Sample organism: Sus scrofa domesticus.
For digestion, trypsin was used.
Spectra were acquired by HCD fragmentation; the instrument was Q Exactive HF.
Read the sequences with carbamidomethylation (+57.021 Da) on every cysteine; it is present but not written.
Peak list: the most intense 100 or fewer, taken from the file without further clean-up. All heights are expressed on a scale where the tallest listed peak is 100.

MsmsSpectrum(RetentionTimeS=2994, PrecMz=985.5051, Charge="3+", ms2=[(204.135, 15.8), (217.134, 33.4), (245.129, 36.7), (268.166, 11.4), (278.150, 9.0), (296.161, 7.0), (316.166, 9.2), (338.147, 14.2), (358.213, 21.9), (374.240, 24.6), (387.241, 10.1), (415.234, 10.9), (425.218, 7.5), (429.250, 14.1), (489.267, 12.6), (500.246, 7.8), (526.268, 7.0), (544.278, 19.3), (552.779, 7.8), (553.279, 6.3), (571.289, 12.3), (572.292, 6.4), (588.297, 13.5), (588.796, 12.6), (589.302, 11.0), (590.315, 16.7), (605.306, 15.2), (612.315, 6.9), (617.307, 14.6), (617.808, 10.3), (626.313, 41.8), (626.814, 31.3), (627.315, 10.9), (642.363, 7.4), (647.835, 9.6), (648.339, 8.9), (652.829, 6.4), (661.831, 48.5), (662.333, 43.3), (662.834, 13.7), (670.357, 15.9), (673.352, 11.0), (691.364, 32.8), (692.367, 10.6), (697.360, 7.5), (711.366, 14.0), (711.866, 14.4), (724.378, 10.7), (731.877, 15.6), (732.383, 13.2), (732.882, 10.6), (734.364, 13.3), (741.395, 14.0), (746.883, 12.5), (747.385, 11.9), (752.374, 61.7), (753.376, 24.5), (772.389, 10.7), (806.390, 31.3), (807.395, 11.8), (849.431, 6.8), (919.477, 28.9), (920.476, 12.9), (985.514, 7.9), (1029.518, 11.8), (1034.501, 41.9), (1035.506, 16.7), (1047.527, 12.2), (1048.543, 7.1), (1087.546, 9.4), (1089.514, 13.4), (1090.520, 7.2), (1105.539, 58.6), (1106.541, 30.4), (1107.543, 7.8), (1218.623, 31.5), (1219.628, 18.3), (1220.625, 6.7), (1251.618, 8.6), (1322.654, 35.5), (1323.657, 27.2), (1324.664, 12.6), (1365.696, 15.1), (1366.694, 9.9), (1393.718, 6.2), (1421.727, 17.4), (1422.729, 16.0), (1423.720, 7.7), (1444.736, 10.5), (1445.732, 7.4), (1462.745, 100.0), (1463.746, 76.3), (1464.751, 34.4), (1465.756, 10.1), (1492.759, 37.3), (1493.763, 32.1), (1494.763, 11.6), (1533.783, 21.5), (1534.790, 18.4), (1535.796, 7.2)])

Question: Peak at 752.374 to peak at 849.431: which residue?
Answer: Gap 97.057: proline (P), residue mass 97.053.

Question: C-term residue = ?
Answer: Lysine (K).

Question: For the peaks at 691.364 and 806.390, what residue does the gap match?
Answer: For a gap of 115.026, the match is aspartate (D), with residue mass 115.027.

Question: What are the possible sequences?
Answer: EAHPGLFPPTFGAVAPFLADLDTTDGLGK
Estimated probability: 0.99
Next best: -

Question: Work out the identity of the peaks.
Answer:
m/z 1462.745: y14
m/z 1463.746: y14+i
m/z 752.374: b7
m/z 1105.539: y11
m/z 661.831: b13^2
m/z 662.333: b13^2+i
m/z 1034.501: y10
m/z 626.313: b12^2
m/z 1492.759: b15
m/z 245.129: int(FP)
m/z 1322.654: b13
m/z 1464.751: y14+2i
m/z 217.134: int(FP-28)
m/z 691.364: y7
m/z 1493.763: b15+i
m/z 1218.623: y12
m/z 626.814: b12^2+i
m/z 806.390: y8
m/z 1106.541: y11+i
m/z 919.477: y9
m/z 1323.657: b13+i
m/z 374.240: y4
m/z 753.376: b7+i
m/z 358.213: int(LFP)
m/z 1533.783: y15
m/z 544.278: int(PFLAD)
m/z 1534.790: y15+i
m/z 1219.628: y12+i
m/z 1421.727: b14
m/z 1035.506: y10+i
m/z 590.315: y6
m/z 1422.729: b14+i
m/z 204.135: y2
m/z 731.877: y14^2
m/z 605.306: b6
m/z 1365.696: y13
m/z 617.307: b12-18^2
m/z 711.866: b14^2+i
m/z 338.147: b3
m/z 429.250: int(APFL)
m/z 711.366: b14^2
m/z 662.834: b13^2+2i
m/z 734.364: b7-18
m/z 732.383: y14^2+i
m/z 920.476: y9+i
m/z 489.267: y5
m/z 1324.664: b13+2i
m/z 746.883: b15^2
m/z 571.289: int(PPTFGA)
m/z 1047.527: b10
m/z 747.385: b15^2+i
m/z 1029.518: b10-18
m/z 807.395: y8+i
m/z 1494.763: b15+2i
m/z 268.166: int(PGL)
m/z 673.352: y7-18
m/z 627.315: b12^2+2i
m/z 415.234: int(PGLF)
m/z 724.378: a7
m/z 732.882: y14^2+2i
m/z 692.367: y7+i
m/z 1444.736: y14-18
m/z 617.808: b12-18^2+i
m/z 1465.756: y14+3i
m/z 1366.694: y13+i
m/z 316.166: int(APF)
m/z 278.150: int(PPT-18)
m/z 1251.618: b12
m/z 1107.543: y11+2i
m/z 425.218: b8^2
m/z 1445.732: y14-18+i
m/z 1535.796: y15+2i
m/z 296.161: int(PPT)
m/z 849.431: b8
m/z 1220.625: y12+2i
m/z 572.292: int(PPTFGA)+i
m/z 652.829: b13-18^2

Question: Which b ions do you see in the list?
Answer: b3, b6, b7, b8, b10, b12, b13, b14 and b15.

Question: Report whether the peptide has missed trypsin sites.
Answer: Missed sites: 0.